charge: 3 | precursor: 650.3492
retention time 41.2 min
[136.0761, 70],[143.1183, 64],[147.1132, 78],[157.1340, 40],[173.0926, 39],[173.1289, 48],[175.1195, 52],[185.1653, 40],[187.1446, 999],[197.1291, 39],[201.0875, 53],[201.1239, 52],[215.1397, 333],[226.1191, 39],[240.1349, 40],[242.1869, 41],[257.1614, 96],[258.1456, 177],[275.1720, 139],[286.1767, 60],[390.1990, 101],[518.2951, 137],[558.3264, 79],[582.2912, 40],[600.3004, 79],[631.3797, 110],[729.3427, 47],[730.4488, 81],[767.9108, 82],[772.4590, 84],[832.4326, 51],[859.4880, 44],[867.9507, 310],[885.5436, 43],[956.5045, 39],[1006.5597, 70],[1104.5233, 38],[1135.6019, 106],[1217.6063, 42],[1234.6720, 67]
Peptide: TLAEGDKVEFEVIKDQK
Confidence: confident, 99%
PTMs: none
Calculated monoisotopic mass: 1948.0153 Da
Precursor error: +5.4 ppm
Bond coverage: 13 of 16
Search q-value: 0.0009
Ion assignments: [(147.1132, "y1"), (173.0926, "internal AE-CO"), (187.1446, "a2"), (197.1291, "b2-H2O"), (201.0875, "internal AE"), (215.1397, "b2"), (242.1869, "internal IK"), (257.1614, "y2-H2O"), (258.1456, "y2-NH3"), (275.1720, "y2"), (286.1767, "b3"), (390.1990, "y3"), (518.2951, "y4"), (631.3797, "y5"), (730.4488, "y6"), (767.9108, "y13²⁺"), (832.4326, "y14²⁺"), (859.4880, "y7"), (867.9507, "y15²⁺"), (1006.5597, "y8"), (1135.6019, "y9"), (1234.6720, "y10")]

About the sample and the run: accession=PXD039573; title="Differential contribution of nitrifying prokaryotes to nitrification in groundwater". Experimental condition: material: groundwater filter biomass (0.2 µm); setting: karstic carbonate rock aquifer groundwater; extract: phenol-chloroform protein extract, in-gel tryptic digest. The enzyme used for digestion was trypsin. Recorded with HCD fragmentation (instrument: Q Exactive HF).